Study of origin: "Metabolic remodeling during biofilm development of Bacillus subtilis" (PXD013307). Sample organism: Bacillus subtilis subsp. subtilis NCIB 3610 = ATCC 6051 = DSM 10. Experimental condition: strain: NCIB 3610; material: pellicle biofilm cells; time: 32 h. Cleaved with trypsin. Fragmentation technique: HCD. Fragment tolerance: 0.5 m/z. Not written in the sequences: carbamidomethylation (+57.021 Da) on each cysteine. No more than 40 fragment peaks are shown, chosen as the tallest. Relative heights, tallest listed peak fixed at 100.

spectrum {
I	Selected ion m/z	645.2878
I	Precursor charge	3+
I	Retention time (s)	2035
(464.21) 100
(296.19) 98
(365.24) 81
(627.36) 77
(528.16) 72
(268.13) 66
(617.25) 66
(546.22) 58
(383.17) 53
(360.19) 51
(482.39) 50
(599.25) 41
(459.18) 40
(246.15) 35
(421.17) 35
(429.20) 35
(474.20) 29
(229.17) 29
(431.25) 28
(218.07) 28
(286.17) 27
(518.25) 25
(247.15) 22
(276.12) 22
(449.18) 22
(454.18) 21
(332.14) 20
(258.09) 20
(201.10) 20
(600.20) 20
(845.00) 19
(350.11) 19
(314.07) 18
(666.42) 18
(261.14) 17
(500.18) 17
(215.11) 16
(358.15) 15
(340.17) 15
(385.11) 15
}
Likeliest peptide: NMDLEVNNHM[Oxidation]AMLEEK
Confidence in the match: 45%
Close rivals: NMDLEVNNHMAM[Oxidation]LEEK 45%
The site of the modification is ambiguous.
Taxon: Bacillus subtilis; Precursor neutral mass: 1932.842 Da
Peak labels (first sequence): 218.07 a2; 246.15 b2; 258.09 y2-18; 276.12 y2; 474.20 b4; 500.18 y4-18; 518.25 y4; 617.25 y10^2+; 666.42 y11^2+; 845.00 y14^2+